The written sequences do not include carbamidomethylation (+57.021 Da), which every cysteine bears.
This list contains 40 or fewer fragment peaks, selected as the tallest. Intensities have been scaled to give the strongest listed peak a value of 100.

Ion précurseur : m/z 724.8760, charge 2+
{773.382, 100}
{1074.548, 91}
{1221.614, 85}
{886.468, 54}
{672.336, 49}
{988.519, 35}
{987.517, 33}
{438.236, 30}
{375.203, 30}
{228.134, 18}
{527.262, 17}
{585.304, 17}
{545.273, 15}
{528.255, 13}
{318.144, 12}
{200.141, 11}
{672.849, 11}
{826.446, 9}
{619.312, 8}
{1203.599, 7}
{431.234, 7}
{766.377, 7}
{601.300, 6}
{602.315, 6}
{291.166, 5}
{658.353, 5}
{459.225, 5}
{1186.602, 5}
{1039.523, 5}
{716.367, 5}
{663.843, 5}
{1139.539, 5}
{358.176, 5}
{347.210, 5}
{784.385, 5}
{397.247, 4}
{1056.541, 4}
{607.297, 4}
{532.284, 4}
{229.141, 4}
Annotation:
| m/z | ion |
|---|---|
| 291.166 | y3 +GSK |
| 438.236 | y4 +F |
| 585.304 | y5 +F |
| 672.336 | y6 +S |
| 773.382 | y7 +T |
| 886.468 | y8 +I |
| 987.517 | y9 +T |
| 1074.548 | y10 +S |
| 1221.614 | y11 +F |
| 228.134 | b2 +NL |
| 375.203 | b3 +F |
| 1056.541 | y10-H2O |
| 1203.599 | y11-H2O |
| 358.176 | b3-NH3 |
| 545.273 | b5-H2O |
| 658.353 | b6-H2O |
| 200.141 | a2 |
| 347.210 | a3 |
| 716.367 | parent-NH3^2 |
| 988.519 | y9+i |
Putative peptide: NLFSTITSFFGSK
Confidence in the match: 99%
Runners-up: none close
PTMs: none; Calculated mass: 1447.7347 Da; Precursor mass error: +1.9 ppm; Matched intensity: 81%; Precursor neutral mass: 1447.737 Da; Stretches of unproven order: N1-L2, G11-K13

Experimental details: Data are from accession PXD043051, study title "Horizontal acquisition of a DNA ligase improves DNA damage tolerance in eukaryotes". The sample was prepared from Adineta vaga. Sample details: material: whole animal soluble protein extract. The protein sample was treated with trypsin for digestion. Measured on timsTOF Pro.